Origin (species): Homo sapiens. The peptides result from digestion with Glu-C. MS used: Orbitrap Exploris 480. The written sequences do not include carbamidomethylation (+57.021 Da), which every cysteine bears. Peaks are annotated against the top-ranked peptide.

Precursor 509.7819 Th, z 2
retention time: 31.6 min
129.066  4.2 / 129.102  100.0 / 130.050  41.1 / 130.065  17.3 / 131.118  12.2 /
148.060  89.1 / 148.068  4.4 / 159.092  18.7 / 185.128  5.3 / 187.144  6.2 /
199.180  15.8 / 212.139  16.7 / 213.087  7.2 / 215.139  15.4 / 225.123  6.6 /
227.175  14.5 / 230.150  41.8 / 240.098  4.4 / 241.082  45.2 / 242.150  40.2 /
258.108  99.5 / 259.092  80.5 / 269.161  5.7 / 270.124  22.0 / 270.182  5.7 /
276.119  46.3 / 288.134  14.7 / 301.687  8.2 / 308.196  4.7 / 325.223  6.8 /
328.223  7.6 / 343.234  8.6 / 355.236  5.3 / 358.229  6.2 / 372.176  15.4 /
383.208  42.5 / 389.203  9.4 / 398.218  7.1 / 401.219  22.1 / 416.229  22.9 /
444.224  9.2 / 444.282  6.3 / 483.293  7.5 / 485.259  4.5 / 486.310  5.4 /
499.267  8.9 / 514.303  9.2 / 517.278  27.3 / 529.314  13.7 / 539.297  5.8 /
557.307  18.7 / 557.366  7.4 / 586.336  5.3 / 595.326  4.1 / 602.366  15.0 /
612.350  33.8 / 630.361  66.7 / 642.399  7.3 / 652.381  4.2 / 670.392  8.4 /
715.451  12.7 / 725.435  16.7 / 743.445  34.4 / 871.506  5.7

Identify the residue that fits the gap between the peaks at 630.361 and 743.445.
Gap of 113.084 observed, consistent with residue mass 113.084 for leucine or isoleucine (L/I).

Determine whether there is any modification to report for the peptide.
No, none.

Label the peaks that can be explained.
  130.050 y1-18
  148.060 y1
  159.092 immonium W
  187.144 internal TL-28
  199.180 internal LL-28
  212.139 b2-18
  215.139 internal TL
  227.175 internal LL
  230.150 b2
  242.150 internal LQ
  258.108 y2-18
  259.092 y2-17
  270.124 internal WT-18
  276.119 y2
  288.134 internal WT
  328.223 internal TLL
  355.236 internal LLQ
  372.176 y3-17
  383.208 internal WTL-18
  389.203 y3
  398.218 b3-18
  401.219 internal WTL
  416.229 b3
  485.259 y4-17
  499.267 b4-18
  514.303 internal WTLL
  517.278 b4
  529.314 internal KWTL
  602.366 a5
  612.350 b5-18
  630.361 b5
  715.451 a6
  725.435 b6-18
  743.445 b6
  871.506 b7

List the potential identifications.
TKWTLLQE (prob. 99%)

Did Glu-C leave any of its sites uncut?
No missed sites.

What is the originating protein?
Keratin, type II cytoskeletal 7 (KRT7, P08729), residues 121 to 128 (not unique: other genes encoding it, 4).